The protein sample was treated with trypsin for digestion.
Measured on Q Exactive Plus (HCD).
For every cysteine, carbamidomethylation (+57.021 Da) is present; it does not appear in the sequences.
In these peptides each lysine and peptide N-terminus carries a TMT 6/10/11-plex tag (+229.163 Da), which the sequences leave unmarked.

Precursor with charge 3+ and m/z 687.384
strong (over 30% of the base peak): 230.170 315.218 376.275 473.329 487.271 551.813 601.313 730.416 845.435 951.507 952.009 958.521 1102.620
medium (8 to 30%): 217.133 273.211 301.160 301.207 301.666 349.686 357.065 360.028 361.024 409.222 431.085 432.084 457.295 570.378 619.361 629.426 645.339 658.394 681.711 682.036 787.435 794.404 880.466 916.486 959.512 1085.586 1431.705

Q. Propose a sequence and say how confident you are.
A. AGENPFLPFNDRPK
Assignment confidence: confident

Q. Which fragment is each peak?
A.
y(1)	376.28
y(2)	473.33
y(3)	629.43
y(3)^2	315.22
y(7)	1102.62
y(7)^2	551.81
y(10)^2	730.42
y(11)^2	787.44
y(13)^2	880.47
b(1)	301.21
b(3)	487.27
b(4)	601.31
b(6)	845.44
b(7)	958.52
b(11)	1431.71
b(12)^2	794.40
y(7)-NH3	1085.59
a(1)	273.21
p-NH3^3	681.71
intact tag	230.17

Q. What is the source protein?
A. VOC domain-containing protein (E8L03_17185, A0ABX6NIS8), residues 89 to 102 (other genes whose proteins hold it: 1).

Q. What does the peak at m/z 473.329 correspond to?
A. That's y(2) at m/z 473.329, in other words the last 2 residues (PK), charge 1+.